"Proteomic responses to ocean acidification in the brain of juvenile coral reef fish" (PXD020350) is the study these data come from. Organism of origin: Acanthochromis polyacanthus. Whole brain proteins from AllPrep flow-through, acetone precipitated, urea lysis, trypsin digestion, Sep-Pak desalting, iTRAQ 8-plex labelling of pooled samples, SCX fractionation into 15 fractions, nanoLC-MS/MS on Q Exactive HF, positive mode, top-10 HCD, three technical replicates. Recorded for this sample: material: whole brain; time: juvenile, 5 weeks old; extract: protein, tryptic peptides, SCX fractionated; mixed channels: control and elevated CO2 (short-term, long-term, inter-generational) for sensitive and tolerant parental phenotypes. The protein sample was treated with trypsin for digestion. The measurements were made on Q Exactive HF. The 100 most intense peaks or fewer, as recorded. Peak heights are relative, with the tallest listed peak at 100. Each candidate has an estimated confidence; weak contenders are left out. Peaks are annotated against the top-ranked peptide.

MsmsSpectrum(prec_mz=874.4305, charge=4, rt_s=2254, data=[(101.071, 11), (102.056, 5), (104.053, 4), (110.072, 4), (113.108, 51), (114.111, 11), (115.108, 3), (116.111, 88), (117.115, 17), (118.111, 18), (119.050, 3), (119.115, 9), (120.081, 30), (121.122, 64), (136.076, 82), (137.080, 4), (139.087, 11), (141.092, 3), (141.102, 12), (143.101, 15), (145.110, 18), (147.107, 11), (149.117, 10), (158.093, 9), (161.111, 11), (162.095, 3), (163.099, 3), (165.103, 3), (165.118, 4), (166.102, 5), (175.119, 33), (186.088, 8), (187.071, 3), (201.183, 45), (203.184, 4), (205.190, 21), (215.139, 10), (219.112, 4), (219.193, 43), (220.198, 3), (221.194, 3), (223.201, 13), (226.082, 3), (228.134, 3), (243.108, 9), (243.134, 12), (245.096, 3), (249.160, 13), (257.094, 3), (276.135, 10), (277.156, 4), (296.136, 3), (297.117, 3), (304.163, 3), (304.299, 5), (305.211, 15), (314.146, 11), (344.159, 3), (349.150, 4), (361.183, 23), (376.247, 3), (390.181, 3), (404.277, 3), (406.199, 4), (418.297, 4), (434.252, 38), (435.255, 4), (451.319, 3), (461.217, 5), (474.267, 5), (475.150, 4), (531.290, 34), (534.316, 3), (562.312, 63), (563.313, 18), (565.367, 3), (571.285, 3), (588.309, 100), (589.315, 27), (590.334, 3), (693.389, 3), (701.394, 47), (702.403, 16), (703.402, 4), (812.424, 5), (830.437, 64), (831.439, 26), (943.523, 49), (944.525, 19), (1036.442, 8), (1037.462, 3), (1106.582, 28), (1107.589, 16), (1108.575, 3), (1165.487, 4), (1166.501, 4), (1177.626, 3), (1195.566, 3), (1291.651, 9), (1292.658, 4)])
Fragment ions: 101.07 immonium Q; 102.06 immonium E; 104.05 immonium M; 113.11 reporter ion; 114.11 reporter ion; 115.11 reporter ion; 116.11 reporter ion; 117.12 reporter ion; 118.11 reporter ion; 119.12 reporter ion; 121.12 reporter ion; 136.08 immonium Y; 137.08 immonium Y isotope; 158.09 y1-NH3; 175.12 y1; 186.09 int NA; 187.07 int GE; 215.14 int LE-CO; 219.11 int AF; 228.13 int LGG; 243.11 int QN; 243.13 int LE; 245.10 int PM(ox); 249.16 int YL-CO; 276.14 int FQ; 277.16 int YL; 304.16 y2; 305.21 cleaved tag; 314.15 int QNA; 344.16 y3-NH3; 349.15 int NAY; 361.18 y3; 406.20 int YLE; 434.25 b1; 435.26 b1 isotope; 461.22 int AFQN; 474.27 y4; 475.15 int PM(ox)DD; 531.29 y5; 534.32 a2; 562.31 b2; 563.31 b2 isotope; 571.29 y6-NH3; 588.31 y6; 589.32 y6 isotope; 693.39 int EMK(itraq8); 701.39 y7; 702.40 y7 isotope; 703.40 y7 2nd isotope; 812.42 y8-H2O; 830.44 y8; 831.44 y8 isotope; 943.52 y9; 944.53 y9 isotope; 1036.44 b6; 1106.58 y10; 1107.59 y10 isotope; 1165.49 b7; 1166.50 b7 isotope; 1177.63 y11; 1291.65 y12; 1292.66 y12 isotope
Sequence: (itraq8)-EQPM(ox)DDEMK(itraq8)EAFQNAYLELGGLGER
Confidence in the match: 98%
Modifications: an iTRAQ 8-plex tag on the N-terminus, oxidation on M4 and an iTRAQ 8-plex tag on K9 | Formula: C136[13C]14H236N38[15N]2O51S2 | Precursor mass error: -0.7 ppm | Share of listed intensity explained: 78% | Cleavages seen: 16 of 24 | Neutral mass: 3493.693 Da | Order not shown by the fragments: P3-D6, M8-Q13